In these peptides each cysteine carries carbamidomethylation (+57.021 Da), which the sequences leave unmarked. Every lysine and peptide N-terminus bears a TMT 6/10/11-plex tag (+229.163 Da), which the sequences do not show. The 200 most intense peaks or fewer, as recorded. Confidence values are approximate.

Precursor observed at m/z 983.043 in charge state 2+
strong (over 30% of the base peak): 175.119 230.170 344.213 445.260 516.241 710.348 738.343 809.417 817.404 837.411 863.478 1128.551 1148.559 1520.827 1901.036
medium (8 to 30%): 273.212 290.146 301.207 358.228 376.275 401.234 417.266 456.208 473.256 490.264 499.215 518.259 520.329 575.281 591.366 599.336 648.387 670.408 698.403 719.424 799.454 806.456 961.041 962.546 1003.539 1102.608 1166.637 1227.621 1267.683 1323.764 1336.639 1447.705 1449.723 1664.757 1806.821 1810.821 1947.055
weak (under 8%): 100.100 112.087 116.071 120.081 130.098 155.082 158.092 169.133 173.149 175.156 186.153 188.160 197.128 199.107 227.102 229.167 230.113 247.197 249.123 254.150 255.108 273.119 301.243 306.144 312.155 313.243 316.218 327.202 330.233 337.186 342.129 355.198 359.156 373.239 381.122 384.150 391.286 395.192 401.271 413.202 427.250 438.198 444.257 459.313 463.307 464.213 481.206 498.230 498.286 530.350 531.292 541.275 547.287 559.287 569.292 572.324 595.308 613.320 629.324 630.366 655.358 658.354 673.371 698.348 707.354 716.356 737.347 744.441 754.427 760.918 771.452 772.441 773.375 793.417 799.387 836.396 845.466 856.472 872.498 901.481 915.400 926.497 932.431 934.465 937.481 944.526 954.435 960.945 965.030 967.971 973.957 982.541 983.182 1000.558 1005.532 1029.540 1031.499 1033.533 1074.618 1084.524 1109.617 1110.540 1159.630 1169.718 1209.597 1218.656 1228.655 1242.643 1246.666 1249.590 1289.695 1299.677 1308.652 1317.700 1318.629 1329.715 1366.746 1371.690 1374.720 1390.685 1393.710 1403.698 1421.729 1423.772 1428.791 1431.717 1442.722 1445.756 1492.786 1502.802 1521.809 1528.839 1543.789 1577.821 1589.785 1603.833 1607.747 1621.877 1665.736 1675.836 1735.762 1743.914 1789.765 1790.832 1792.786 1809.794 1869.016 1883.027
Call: NTPGVTGFVGSAGAGSK - very strong
Calculated mass: 1964.0733 Da | Explained intensity: 32% | Cleavages seen: 16 of 16 | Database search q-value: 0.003 | Source protein: Transcription termination/antitermination protein NusG (nusG, P0A095) | Organism: Staphylococcus aureus | Neutral mass: 1964.071 Da | Order taken from the database: none
Identified fragments:
376.275  y1
463.307  y2
520.329  y3
591.366  y4
648.387  y5
719.424  y6
806.456  y7
863.478  y8
962.546  y9
1109.617  y10
1166.637  y11
1267.683  y12
1366.746  y13
1423.772  y14
1520.827  y15
760.918  y15^2
1621.877  y16
344.213  b1
445.260  b2
599.336  b4
698.403  b5
799.454  b6
856.472  b7
1003.539  b8
1102.608  b9
1159.630  b10
1246.666  b11
1317.700  b12
1374.720  b13
1445.756  b14
845.466  y8-H2O
427.250  b2-H2O
1228.655  b11-H2O
1299.677  b12-H2O
316.218  a1
417.266  a2
670.408  a5
771.452  a6
1074.618  a9
254.150  PGV internal
273.119  GSAG internal
306.144  TGF internal
355.198  TPGV internal
559.287  PGVTGF internal
120.081  immonium F
230.170  whole tag

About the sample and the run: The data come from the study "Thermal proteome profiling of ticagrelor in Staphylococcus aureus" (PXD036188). The specimen is from Staphylococcus aureus. The protease here was trypsin. MS/MS acquired on Q Exactive.